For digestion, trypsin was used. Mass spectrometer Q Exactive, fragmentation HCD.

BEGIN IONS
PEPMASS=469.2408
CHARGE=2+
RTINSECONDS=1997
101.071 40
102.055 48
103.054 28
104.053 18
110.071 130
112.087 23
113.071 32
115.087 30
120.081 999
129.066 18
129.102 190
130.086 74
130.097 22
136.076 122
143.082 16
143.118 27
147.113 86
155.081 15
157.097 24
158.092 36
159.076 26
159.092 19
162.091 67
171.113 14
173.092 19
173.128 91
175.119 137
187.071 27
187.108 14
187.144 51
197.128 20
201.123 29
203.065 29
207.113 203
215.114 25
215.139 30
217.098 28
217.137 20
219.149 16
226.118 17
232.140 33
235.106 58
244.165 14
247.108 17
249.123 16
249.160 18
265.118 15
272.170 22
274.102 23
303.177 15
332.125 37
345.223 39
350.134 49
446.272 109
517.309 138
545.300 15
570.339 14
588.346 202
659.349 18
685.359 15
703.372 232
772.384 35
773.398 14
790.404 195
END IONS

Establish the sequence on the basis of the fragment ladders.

The precursor at m/z 469.2408, charge 2+, has a neutral mass of 936.467 Da.

y series, reading in from the C-terminus, initial value water plus a proton (19.018):
y1 175.119: +156.101 = R
y2 232.140: +57.021 = G
y3 345.223: +113.083 = L/I
y4 446.272: +101.049 = T
y5 517.309: +71.037 = A
y6 588.346: +71.037 = A
y7 703.372: +115.026 = D
y8 790.404: +87.032 = S
Going from the last y ion to the whole peptide (MH+): 147.07 = F

b series, N-terminal residue first, counted from a proton (1.007):
b2 235.106: +234.099 = a gap (could be A + Y, or F + S, or H + P, in either order)
b3 350.134: +115.028 = D

Result: FSDAATLGR, 936.466 Da (calculated). The masses do not tell L from I, so that choice is not read from the ladders.

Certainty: 0.99
Fragment matches: 112.09 -> immonium R-NH3; 115.09 -> int AA-CO; 120.08 -> immonium F; 143.08 -> int AA; 143.12 -> int LG-CO; 155.08 -> int AT-H2O; 158.09 -> y1-NH3; 159.08 -> int DA-CO; 171.11 -> int LG; 173.09 -> int AT; 175.12 -> y1; 187.07 -> int DA; 187.14 -> int TL-CO; 197.13 -> int TL-H2O; 203.07 -> int SD; 207.11 -> a2; 215.11 -> y2-NH3; 215.14 -> int TL; 217.10 -> b2-H2O; 232.14 -> y2; 235.11 -> b2; 274.10 -> int SDA; 332.13 -> b3-H2O; 345.22 -> y3; 350.13 -> b3; 446.27 -> y4; 517.31 -> y5; 570.34 -> y6-H2O; 588.35 -> y6; 685.36 -> y7-H2O; 703.37 -> y7; 790.40 -> y8